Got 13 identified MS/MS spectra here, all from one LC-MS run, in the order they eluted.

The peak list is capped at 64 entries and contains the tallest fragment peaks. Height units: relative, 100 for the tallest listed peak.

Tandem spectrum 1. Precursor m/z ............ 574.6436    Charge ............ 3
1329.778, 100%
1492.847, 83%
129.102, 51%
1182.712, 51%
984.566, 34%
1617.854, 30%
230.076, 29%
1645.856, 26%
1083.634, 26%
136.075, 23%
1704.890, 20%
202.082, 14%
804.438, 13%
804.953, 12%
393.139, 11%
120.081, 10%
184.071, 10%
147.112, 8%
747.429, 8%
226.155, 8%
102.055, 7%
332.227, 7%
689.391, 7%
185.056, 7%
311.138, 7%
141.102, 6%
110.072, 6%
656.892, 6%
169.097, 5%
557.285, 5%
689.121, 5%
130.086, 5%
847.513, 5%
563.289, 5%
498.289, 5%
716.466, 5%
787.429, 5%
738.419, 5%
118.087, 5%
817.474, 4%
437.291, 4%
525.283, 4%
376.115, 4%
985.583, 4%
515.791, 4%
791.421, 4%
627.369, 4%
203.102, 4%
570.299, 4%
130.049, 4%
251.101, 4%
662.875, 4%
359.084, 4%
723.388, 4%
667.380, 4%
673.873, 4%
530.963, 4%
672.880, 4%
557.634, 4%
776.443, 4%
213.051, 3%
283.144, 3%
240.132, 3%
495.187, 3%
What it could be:
* NDYFVVHMKQKGKK [0.99]
Mods: none; Chemical formula: C78H124N22O20S; Cleavages seen: 10 of 13
Peak labels: 110.072: imm(H), 120.081: imm(F), 129.102: y1-H2O, 130.086: y1-NH3, 136.075: imm(Y), 147.112: y1, 202.082: a2, 213.051: b2-NH3, 230.076: b2, 283.144: int(YF-CO), 311.138: int(YF), 332.227: y3, 376.115: b3-NH3, 393.139: b3, 498.289: y12³⁺, 716.466: y6, 738.419: y12-NH3²⁺, 804.438: y13²⁺, 847.513: y7, 984.566: y8, 1083.634: y9, 1182.712: y10, 1329.778: y11, 1492.847: y12

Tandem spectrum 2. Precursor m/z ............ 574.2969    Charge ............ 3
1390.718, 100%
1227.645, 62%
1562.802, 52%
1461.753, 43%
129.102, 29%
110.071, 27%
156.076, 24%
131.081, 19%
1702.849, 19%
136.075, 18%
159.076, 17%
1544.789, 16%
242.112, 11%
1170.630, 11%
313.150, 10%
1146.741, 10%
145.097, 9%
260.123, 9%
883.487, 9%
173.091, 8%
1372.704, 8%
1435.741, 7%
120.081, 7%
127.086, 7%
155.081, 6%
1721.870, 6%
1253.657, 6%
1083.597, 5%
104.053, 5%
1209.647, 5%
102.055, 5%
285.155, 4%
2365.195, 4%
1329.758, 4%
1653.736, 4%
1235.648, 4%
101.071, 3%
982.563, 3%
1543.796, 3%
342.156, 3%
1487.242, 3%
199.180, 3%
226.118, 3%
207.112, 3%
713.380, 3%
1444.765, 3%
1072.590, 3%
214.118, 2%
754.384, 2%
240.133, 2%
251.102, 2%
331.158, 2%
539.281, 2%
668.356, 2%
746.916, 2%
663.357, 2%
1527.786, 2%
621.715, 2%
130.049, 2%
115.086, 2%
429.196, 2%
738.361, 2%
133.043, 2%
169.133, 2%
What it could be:
* SATAYGSTVSKRVAWH [0.99]
Mods: none; Chemical formula: C76H117N23O23; Cleavages seen: 11 of 15
Peak labels: 110.071: imm(H), 131.081: a2, 136.075: imm(Y), 145.097: int(AT-CO), 155.081: int(AT-H2O), 156.076: y1, 159.076: b2, 173.091: int(AT), 242.112: b3-H2O, 260.123: b3, 313.150: b4-H2O, 331.158: b4, 342.156: y2, 668.356: y5, 883.487: y7, 982.563: y8, 1083.597: y9, 1170.630: y10, 1209.647: y11-H2O, 1227.645: y11, 1372.704: y12-H2O, 1390.718: y12, 1461.753: y13, 1544.789: y14-H2O, 1562.802: y14

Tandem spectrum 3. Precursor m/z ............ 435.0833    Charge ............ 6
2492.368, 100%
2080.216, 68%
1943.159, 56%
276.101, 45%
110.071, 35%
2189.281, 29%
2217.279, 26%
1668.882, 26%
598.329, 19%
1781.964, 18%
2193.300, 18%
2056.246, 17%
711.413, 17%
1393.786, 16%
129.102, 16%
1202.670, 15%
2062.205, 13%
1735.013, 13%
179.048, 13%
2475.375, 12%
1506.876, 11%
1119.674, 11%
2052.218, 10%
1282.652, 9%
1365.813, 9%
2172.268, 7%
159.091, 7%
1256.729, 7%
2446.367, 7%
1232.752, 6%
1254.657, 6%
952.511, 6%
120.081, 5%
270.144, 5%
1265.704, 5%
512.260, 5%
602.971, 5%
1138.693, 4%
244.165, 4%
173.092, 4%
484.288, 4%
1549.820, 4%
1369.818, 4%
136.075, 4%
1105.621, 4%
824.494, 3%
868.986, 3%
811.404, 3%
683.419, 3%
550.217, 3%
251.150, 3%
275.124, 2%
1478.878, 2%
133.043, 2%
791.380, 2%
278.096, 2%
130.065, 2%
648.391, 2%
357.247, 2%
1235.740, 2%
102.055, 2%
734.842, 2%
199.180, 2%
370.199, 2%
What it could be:
* ILRVDNIIKAAPRKRVPDHHPC(cam) [0.90]
Mods: carbamidomethylation on C22; Chemical formula: C114H193N39O29S; Cleavages seen: 8 of 21
Peak labels: 110.071: imm(H), 133.043: imm(C(cam)), 179.048: y1, 199.180: a2, 275.124: int(HH), 276.101: y2, 484.288: int(LRVD), 550.217: y4, 683.419: a6, 711.413: b6, 824.494: b7, 1668.882: y14, 1781.964: y15, 2056.246: b18, 2193.300: b19, 2492.368: y21

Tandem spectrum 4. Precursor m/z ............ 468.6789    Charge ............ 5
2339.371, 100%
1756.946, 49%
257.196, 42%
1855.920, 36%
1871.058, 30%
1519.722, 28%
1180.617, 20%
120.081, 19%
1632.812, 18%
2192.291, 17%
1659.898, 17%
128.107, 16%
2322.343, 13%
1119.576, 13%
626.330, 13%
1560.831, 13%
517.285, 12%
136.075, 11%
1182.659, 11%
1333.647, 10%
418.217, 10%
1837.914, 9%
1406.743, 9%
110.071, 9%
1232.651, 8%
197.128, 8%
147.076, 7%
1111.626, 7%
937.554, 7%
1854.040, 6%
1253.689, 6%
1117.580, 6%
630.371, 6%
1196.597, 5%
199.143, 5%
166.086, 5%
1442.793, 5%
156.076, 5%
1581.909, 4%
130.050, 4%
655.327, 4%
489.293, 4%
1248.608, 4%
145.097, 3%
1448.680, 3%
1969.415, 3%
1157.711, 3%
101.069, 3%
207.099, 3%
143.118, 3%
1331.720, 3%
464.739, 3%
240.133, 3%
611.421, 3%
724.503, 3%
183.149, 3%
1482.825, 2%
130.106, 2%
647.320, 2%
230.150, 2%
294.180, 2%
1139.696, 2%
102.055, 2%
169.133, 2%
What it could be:
* RFNVLKVTKAAGTKKQFQKF [0.90]
Mods: none; Chemical formula: C109H179N31O26; Cleavages seen: 10 of 19
Peak labels: 101.069: imm(Q), 120.081: imm(F), 166.086: y1, 294.180: y2, 418.217: b3, 489.293: a4, 517.285: b4, 630.371: b5, 1111.626: y9, 1139.696: b10-H2O, 1157.711: b10, 1182.659: y10, 1253.689: y11, 1482.825: y13, 1581.909: y14, 2339.371: precursor

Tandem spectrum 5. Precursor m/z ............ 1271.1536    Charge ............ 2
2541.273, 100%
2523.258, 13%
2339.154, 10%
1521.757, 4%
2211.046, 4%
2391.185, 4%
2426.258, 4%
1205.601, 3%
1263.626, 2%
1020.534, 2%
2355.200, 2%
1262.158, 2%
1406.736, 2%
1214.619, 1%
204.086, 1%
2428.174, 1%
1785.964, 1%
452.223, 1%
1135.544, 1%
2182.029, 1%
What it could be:
* DAHKSEVAHRFKDLGEENFKAL [0.90]
Mods: none; Chemical formula: C112H173N33O35; Cleavages seen: 8 of 21
Peak labels: 452.223: b4, 1020.534: y9, 1135.544: y10, 1205.601: b21²⁺, 1262.158: precursor-H2O²⁺, 1406.736: b12, 1521.757: b13, 2211.046: b19, 2339.154: b20, 2355.200: y20, 2426.258: y21, 2541.273: precursor

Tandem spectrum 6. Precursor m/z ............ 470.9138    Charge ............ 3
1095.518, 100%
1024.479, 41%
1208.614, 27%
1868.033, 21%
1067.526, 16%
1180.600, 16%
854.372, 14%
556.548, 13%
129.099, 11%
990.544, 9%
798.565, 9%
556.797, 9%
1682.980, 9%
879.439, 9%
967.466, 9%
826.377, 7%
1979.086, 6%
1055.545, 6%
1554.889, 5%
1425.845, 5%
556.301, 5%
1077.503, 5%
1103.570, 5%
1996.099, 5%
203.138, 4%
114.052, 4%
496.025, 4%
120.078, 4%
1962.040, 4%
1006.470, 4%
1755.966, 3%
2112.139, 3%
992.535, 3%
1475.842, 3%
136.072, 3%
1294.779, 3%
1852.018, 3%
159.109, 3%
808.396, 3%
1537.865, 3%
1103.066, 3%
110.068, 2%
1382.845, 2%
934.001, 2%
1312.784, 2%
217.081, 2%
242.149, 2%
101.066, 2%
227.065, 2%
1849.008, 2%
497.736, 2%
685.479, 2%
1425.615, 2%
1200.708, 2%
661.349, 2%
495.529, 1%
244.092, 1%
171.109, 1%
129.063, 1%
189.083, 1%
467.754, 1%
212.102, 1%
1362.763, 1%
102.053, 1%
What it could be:
* TDGESRAHLGALLA [0.98]
Mods: none; Chemical formula: C59H99N19O21; Cleavages seen: 7 of 13
Peak labels: 110.068: imm(H), 203.138: y2, 217.081: b2, 242.149: int(LGA), 661.349: b13²⁺, 826.377: a8, 854.372: b8, 967.466: b9, 1006.470: b10-H2O, 1024.479: b10, 1067.526: a11, 1077.503: b11-H2O, 1095.518: b11, 1180.600: a12, 1208.614: b12

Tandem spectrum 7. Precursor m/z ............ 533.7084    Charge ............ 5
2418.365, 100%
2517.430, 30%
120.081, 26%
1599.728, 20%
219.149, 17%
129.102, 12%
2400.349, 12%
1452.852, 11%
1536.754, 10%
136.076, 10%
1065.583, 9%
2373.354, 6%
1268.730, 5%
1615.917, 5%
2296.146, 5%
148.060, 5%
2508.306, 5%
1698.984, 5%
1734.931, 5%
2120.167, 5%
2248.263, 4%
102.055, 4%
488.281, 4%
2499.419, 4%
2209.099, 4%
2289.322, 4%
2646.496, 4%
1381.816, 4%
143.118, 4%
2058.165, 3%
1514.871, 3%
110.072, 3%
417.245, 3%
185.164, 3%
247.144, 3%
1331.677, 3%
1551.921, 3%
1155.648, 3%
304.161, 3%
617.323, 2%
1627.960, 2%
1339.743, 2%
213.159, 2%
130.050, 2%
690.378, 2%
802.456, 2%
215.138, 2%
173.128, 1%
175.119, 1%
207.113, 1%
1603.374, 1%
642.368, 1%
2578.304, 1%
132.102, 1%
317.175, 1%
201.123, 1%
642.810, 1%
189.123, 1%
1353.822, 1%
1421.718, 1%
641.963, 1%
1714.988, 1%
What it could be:
* FVGIKKKEERADLIAYLKKATNE [0.90]
Mods: none; Chemical formula: C121H202N32O35; Cleavages seen: 10 of 22
Peak labels: 102.055: imm(E), 120.081: imm(F), 130.050: y1-H2O, 136.076: imm(Y), 148.060: y1, 219.149: a2, 247.144: b2, 304.161: b3, 417.245: b4, 690.378: y6, 1268.730: b11-H2O, 1514.871: b13, 1627.960: b14, 1698.984: b15, 1734.931: y15, 2120.167: y18, 2248.263: y19, 2400.349: y21-H2O, 2418.365: y21, 2499.419: b22-H2O, 2517.430: b22

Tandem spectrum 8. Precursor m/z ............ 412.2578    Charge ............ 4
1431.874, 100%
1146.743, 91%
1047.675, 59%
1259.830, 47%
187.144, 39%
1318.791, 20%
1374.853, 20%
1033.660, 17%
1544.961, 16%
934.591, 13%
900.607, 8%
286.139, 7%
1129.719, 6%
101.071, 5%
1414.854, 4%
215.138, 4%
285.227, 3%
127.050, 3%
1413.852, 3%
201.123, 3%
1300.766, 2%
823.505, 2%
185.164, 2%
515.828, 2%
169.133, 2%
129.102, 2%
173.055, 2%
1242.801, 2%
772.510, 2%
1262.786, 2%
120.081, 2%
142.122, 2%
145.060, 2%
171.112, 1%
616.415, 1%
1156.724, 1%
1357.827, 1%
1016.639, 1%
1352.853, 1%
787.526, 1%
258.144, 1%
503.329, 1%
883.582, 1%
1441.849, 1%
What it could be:
* TLGDIVFKRISKRI [0.99]
Mods: none; Chemical formula: C75H132N22O19; Cleavages seen: 10 of 13
Peak labels: 120.081: imm(F), 145.060: int(GD-CO), 171.112: int(LG), 173.055: int(GD), 187.144: a2, 201.123: int(IS), 215.138: b2, 286.139: int(LGD), 503.329: y4, 515.828: y8-NH3²⁺, 616.415: y5, 772.510: y6, 823.505: precursor²⁺, 883.582: y7-NH3, 900.607: y7, 1047.675: y8, 1129.719: y9-NH3, 1146.743: y9, 1242.801: y10-NH3, 1259.830: y10, 1357.827: y11-NH3, 1374.853: y11, 1413.852: y12-H2O, 1414.854: y12-NH3, 1431.874: y12, 1544.961: y13

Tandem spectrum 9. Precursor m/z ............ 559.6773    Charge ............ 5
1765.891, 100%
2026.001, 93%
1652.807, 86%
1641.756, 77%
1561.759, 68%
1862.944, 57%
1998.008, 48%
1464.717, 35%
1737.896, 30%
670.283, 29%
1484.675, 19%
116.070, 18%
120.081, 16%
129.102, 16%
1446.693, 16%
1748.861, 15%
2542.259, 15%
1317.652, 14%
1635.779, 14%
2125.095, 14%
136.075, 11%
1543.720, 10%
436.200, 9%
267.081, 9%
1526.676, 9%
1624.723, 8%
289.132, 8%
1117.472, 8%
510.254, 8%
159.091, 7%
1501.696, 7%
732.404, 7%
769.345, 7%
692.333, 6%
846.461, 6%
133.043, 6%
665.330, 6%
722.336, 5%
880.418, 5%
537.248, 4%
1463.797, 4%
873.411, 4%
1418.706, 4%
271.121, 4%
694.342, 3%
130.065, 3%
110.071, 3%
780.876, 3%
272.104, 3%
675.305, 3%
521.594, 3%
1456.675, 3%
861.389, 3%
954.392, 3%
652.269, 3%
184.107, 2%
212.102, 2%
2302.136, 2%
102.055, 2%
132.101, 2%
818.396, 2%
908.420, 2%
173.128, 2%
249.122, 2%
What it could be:
* FLRWKDYNC(cam)NVRLPYVC(cam)KFTD [0.90]
Mods: carbamidomethylation on C9 and carbamidomethylation on C17; Chemical formula: C128H188N34O33S2; Cleavages seen: 7 of 20
Peak labels: 120.081: imm(F), 133.043: imm(C(cam)), 136.075: imm(Y), 159.091: imm(W), 249.122: int(FT), 289.132: int(C(cam)K), 436.200: int(C(cam)KF), 510.254: y4, 537.248: int(C(cam)KFT), 652.269: y5-H2O, 670.283: y5, 769.345: y6, 818.396: b12-NH3²⁺, 846.461: b6, 1635.779: b12-NH3, 1652.807: b12, 1737.896: a13, 1748.861: b13-NH3, 1765.891: b13, 1862.944: b14, 1998.008: a15, 2026.001: b15, 2125.095: b16, 2542.259: b19-H2O

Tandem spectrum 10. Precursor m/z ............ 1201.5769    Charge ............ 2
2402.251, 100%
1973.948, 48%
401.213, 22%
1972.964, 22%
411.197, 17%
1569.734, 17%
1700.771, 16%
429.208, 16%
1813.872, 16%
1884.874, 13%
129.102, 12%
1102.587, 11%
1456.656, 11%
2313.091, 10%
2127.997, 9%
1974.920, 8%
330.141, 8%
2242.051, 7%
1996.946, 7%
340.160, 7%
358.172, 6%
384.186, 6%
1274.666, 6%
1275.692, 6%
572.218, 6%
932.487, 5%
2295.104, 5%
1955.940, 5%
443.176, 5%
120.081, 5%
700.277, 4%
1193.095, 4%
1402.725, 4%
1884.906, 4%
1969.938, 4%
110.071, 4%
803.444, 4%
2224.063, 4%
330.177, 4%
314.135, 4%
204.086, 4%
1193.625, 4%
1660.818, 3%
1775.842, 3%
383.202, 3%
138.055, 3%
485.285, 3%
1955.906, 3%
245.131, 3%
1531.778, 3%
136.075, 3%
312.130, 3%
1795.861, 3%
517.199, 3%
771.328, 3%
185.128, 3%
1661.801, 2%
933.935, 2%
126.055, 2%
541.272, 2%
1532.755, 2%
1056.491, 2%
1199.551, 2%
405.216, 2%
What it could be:
* ASGGGVPTDEEQATGLEREIMLAA [0.99]
Mods: none; Chemical formula: C99H164N28O39S; Cleavages seen: 14 of 23
Peak labels: 312.130: b5-H2O, 314.135: int(PTD), 330.141: b5, 358.172: int(QATG), 401.213: a6, 405.216: y4, 411.197: b6-H2O, 429.208: b6, 443.176: int(PTDE), 572.218: int(PTDEE), 700.277: int(PTDEEQ), 803.444: y7, 932.487: y8, 933.935: b19-H2O²⁺, 1056.491: b21-NH3²⁺, 1102.587: y10, 1274.666: y12, 1402.725: y13, 1531.778: y14, 1660.818: y15, 1775.842: y16, 1884.874: b19, 1955.940: y18-H2O, 1973.948: y18, 2224.063: b22-H2O, 2242.051: b22, 2295.104: b23-H2O, 2313.091: b23

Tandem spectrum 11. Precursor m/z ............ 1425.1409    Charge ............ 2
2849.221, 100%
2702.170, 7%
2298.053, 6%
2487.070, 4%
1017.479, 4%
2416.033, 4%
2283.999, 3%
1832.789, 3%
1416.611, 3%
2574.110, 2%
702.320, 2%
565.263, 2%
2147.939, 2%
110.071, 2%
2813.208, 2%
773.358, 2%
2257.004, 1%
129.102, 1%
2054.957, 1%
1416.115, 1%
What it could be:
* SWYDNEFGYSNRVVDLMAHMASKE [0.90]
Mods: none; Chemical formula: C125H181N33O40S2; Cleavages seen: 9 of 23
Peak labels: 110.071: imm(H), 565.263: y5, 702.320: y6, 773.358: y7, 1017.479: y9, 1416.115: precursor-H2O²⁺, 1416.611: precursor-NH3²⁺, 1832.789: b15, 2054.957: y18, 2147.939: b18, 2298.053: y20, 2416.033: b20, 2487.070: b21, 2574.110: b22

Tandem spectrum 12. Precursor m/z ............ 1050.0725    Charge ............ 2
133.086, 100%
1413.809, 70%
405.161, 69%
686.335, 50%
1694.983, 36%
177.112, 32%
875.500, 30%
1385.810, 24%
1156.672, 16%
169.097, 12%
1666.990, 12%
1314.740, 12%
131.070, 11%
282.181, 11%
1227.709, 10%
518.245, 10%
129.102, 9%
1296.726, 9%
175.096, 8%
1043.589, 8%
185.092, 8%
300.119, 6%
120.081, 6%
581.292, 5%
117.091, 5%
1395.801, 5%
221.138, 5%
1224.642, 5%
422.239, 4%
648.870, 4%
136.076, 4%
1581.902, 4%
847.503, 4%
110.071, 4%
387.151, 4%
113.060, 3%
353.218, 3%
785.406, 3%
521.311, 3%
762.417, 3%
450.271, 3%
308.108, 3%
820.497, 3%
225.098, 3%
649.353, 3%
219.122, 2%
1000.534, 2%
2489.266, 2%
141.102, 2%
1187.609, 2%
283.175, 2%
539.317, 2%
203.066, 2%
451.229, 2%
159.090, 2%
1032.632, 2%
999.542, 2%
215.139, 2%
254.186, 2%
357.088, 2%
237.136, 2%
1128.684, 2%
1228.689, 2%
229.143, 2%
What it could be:
* DIYTRLLPALASVPALPSDS [0.99]
Mods: none; Chemical formula: C95H155N23O30; Cleavages seen: 10 of 19
Peak labels: 136.076: imm(Y), 141.102: int(PA-CO), 169.097: int(PA), 185.092: int(PS), 203.066: y2-H2O, 282.181: int(LPA), 300.119: int(PSD), 308.108: y3, 353.218: int(PALA), 387.151: y4-H2O, 405.161: y4, 518.245: y5, 539.317: int(PALASV), 581.292: int(PALPSD), 648.870: b12-H2O²⁺, 686.335: y7, 762.417: b6, 785.406: y8, 847.503: a7, 875.500: b7, 1043.589: b9, 1128.684: a10, 1156.672: b10, 1224.642: y13, 1227.709: b11, 1296.726: b12-H2O, 1314.740: b12, 1385.810: a13, 1395.801: b13-H2O, 1413.809: b13, 1581.902: b15, 1666.990: a16, 1694.983: b16

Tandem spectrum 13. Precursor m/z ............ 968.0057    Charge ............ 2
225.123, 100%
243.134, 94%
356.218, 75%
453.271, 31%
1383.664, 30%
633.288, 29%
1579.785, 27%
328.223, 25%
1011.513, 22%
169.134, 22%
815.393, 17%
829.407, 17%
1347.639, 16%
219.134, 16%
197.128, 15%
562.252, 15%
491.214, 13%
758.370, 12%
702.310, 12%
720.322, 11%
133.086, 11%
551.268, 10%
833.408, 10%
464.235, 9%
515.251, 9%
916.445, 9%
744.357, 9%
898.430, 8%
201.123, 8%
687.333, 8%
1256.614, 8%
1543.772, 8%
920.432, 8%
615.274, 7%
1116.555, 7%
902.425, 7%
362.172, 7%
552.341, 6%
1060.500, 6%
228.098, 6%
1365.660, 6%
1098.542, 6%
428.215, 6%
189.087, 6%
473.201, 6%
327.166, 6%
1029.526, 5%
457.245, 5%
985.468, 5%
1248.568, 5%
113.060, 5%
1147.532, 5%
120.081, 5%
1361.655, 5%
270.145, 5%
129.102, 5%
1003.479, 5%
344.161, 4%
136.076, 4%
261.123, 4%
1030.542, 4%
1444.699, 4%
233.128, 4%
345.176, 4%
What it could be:
* (ac)-SLLPVPYTEAASLSTGSTV [0.90]
Mods: acetylation on the N-terminus; Chemical formula: C86H139N19O31; Cleavages seen: 7 of 18
Peak labels: 136.076: imm(Y), 169.134: int(PV-CO), 189.087: int(ST), 197.128: int(PV), 201.123: y2-H2O, 219.134: y2, 225.123: b2-H2O, 233.128: int(PY-CO), 243.134: b2, 261.123: int(PY), 328.223: a3, 344.161: int(PYT-H2O), 345.176: y4-H2O, 356.218: b3, 362.172: int(PYT), 453.271: b4, 457.245: int(PVPY), 464.235: y5, 491.214: int(PYTE), 551.268: y6, 552.341: b5, 562.252: int(PYTEA), 633.288: int(PYTEAA), 687.333: int(PVPYTE), 1365.660: y14-H2O, 1383.664: y14, 1579.785: y16

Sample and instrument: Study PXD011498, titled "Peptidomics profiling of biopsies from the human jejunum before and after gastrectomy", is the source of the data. In terms of species, the sample is from Homo sapiens. Recorded for this sample: material: jejunum biopsy tissue; extract: peptides, guanidine HCl homogenate, acetonitrile precipitation, HLB solid phase extraction, reduced and alkylated. Peptides analyzed as is, no protease digest. Instrument | Q Exactive.